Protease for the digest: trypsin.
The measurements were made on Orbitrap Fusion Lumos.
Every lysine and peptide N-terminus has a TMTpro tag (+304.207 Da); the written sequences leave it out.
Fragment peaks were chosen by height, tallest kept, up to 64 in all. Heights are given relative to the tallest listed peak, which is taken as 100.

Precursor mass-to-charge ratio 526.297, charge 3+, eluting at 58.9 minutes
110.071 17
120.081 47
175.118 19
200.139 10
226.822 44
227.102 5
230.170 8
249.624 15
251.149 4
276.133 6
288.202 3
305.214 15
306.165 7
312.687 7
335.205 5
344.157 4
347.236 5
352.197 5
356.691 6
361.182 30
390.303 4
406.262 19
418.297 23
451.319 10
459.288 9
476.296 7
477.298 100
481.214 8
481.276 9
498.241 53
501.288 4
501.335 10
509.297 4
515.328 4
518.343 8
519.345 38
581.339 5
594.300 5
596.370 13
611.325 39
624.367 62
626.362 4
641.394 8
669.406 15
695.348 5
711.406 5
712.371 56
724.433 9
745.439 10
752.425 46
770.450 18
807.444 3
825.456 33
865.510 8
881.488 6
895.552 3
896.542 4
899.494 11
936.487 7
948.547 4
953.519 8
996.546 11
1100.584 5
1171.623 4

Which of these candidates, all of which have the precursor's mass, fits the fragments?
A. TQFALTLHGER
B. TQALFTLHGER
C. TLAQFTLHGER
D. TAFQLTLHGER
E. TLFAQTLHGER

TAFQLTLHGER, choice D. b and y ions matched to peaks: 13 for A, 11 for B, 12 for C, 17 for D and 12 for E.

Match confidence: high
Labelled peaks:
110.071 → Imm-H
120.081 → Imm-F
175.118 → y(1)
249.624 → y(4)(2+)
251.149 → internal LH
276.133 → internal FQ
305.214 → cleaved tag
306.165 → y(5)(2+)
344.157 → y(3)-NH3
352.197 → internal TLH
356.691 → y(6)(2+)
361.182 → y(3)
406.262 → b(1)
459.288 → b(2)-H2O
477.298 → b(2)
481.214 → y(4)-NH3
498.241 → y(4)
594.300 → y(5)-NH3
596.370 → a(3)
611.325 → y(5)
624.367 → b(3)
695.348 → y(6)-NH3
712.371 → y(6)
724.433 → a(4)
752.425 → b(4)
807.444 → y(7)-H2O
825.456 → y(7)
865.510 → b(5)
936.487 → y(8)-NH3
948.547 → b(6)-H2O
953.519 → y(8)
1100.584 → y(9)
1171.623 → y(10)